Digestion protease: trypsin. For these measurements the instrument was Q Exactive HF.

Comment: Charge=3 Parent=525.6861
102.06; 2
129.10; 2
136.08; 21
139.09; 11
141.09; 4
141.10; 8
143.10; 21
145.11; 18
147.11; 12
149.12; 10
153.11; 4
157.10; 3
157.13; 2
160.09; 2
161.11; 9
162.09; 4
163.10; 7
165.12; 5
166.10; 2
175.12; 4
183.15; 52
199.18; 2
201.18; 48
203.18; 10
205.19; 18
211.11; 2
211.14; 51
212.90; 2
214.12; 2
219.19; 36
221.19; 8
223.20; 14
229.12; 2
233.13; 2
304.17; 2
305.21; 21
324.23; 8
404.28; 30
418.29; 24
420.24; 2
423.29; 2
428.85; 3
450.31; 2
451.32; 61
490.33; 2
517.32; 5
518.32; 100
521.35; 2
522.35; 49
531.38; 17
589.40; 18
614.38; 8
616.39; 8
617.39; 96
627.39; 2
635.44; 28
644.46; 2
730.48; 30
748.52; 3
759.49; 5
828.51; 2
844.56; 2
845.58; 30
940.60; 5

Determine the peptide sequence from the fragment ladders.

Neutral mass 1574.036 Da (precursor m/z 525.6861, 3+).

y fragments, read from the C-terminus, starting with one water and one proton (19.018):
y1 451.32: +432.30 = K(+304.21)
y2 522.35: +71.03 = A
y3 635.44: +113.09 = L/I
y4 748.52: +113.08 = L/I
y5 845.58: +97.06 = P
What remains between the final y ion and the whole peptide (MH+)? 729.46 = an open gap

The b series goes from the N-terminus, and its starting value is a proton (1.007):
b1 404.28: +403.27 = V with the terminal +304.21
b2 518.32: +114.04 = N
b3 617.39: +99.07 = V
b4 730.48: +113.09 = L/I
b6 940.60: +210.12 = tentatively L/I + P, order unknown
From the last b ion up to MH+ less water: 616.43 = an open gap

The matching peptide is [iTRAQ8plex]-VNVIPLIAK[iTRAQ8plex]; 1574.038 Da is its calculated mass. The mass differences alone cannot distinguish L from I.

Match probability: 99%
Peak labels: 451.32 -> y1 | 522.35 -> y2 | 635.44 -> y3 | 748.52 -> y4 | 845.58 -> y5 | 423.29 -> y5++ | 404.28 -> b1 | 518.32 -> b2 | 617.39 -> b3 | 730.48 -> b4 | 940.60 -> b6 | 490.33 -> a2 | 589.40 -> a3 | 183.15 -> int(IP-CO) | 211.14 -> int(IP) | 214.12 -> int(NV) | 324.23 -> int(IPL) | 305.21 -> tag ion